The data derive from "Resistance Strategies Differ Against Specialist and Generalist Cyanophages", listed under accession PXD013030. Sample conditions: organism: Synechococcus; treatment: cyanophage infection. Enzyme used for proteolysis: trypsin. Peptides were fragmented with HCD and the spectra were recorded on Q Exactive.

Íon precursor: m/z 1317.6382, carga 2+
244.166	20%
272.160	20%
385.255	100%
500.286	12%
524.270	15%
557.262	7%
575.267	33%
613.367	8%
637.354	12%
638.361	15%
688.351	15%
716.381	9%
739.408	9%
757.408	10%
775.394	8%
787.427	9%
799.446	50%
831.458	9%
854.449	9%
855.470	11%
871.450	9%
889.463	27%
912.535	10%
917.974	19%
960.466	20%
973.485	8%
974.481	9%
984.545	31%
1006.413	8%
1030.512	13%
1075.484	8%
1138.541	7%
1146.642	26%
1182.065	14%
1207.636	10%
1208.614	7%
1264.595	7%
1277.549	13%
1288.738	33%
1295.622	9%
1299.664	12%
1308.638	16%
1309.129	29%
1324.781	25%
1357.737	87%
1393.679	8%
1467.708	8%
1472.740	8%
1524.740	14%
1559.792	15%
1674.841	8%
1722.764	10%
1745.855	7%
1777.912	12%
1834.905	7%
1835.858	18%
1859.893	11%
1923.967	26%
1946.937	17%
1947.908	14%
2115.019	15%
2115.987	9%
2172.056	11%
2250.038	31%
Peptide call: (+57.02)-TISTDISNADSDPNPHIWLDPIR - toss-up, 55%; something else - toss-up, 45%
Observed mass: 2633.262 Da
Peak annotations: 244.166 [a2], 272.160 [b2], 385.255 [y3], 500.286 [y4], 557.262 [b5-18], 575.267 [b5], 613.367 [y5], 688.351 [b6], 775.394 [b7], 799.446 [y6], 912.535 [y7], 960.466 [b9], 1030.512 [y18(2+)], 1075.484 [b10], 1138.541 [y20(2+)], 1146.642 [y9], 1182.065 [y21(2+)], 1277.549 [b12], 1308.638 [prec-18(2+)], 1309.129 [prec-17(2+)], 1357.737 [y11], 1472.740 [y12], 1559.792 [y13], 1674.841 [y14], 1722.764 [b16], 1745.855 [y15], 1835.858 [b17], 1859.893 [y16], 1946.937 [y17], 2250.038 [b20]